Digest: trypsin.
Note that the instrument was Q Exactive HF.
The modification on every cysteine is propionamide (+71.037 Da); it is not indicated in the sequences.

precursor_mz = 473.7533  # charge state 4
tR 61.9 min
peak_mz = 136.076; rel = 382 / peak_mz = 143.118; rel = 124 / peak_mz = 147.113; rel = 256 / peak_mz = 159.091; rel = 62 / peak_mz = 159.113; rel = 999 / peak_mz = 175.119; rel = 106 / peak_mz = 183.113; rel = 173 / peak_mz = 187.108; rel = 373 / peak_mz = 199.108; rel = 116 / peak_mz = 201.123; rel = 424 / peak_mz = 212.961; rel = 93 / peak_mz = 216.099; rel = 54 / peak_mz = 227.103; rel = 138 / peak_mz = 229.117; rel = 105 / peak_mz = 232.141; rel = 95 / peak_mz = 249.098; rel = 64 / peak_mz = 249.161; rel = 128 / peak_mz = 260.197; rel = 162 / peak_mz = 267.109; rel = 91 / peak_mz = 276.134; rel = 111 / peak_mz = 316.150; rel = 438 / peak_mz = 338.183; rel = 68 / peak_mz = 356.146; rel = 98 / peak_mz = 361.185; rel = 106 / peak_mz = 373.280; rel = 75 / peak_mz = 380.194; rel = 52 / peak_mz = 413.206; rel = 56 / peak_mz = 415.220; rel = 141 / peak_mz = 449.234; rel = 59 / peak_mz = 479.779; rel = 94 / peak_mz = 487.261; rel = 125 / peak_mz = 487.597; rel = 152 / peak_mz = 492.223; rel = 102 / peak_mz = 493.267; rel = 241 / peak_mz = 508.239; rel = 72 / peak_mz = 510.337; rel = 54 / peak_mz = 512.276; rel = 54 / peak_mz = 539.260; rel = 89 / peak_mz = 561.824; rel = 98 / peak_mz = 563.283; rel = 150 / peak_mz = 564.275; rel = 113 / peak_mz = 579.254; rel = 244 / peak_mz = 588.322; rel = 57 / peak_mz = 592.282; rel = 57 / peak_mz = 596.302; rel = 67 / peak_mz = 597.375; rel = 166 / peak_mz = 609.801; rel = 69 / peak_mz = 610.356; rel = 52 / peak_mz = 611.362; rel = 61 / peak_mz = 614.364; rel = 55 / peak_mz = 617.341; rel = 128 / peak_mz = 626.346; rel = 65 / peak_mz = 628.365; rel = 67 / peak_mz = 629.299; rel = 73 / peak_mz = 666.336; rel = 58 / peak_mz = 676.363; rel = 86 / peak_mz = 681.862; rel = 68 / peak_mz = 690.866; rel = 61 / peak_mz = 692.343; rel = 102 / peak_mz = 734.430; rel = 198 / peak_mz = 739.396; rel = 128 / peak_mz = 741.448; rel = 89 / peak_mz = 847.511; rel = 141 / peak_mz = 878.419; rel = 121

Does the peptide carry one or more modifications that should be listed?
No modifications to list.

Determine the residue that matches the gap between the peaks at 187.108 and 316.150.
The gap is 129.042, which matches glutamate (E), residue mass 129.043.

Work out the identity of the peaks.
{"y1": 147.113, "a2": 159.113, "b2": 187.108, "internal PE-CO": 199.108, "internal VE-CO": 201.123, "internal PE": 227.103, "internal VE": 229.117, "y2": 260.197, "internal FQ": 276.134, "b3": 316.150, "internal IHS": 338.183, "internal PEE": 356.146, "y3": 373.280, "b4": 415.220, "y8-NH3++": 479.779, "y12+++": 493.267, "y4": 510.337, "b5": 512.276, "y9++": 561.824, "y5": 597.375, "y10-H2O++": 617.341, "y10++": 626.346, "y11-H2O++": 681.862, "y11++": 690.866, "y6": 734.430, "y12++": 739.396, "y7": 847.511}

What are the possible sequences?
SVEVPEEFQIHSHLLK (very high, 99%)
Likely interfering peptide: YLEHWLSMEGR, 3+, precursor 474.23. Ions: y1 175.119, y2 232.141, y3 361.185, y4 492.223, y5 579.254, y6 692.343, y7 878.419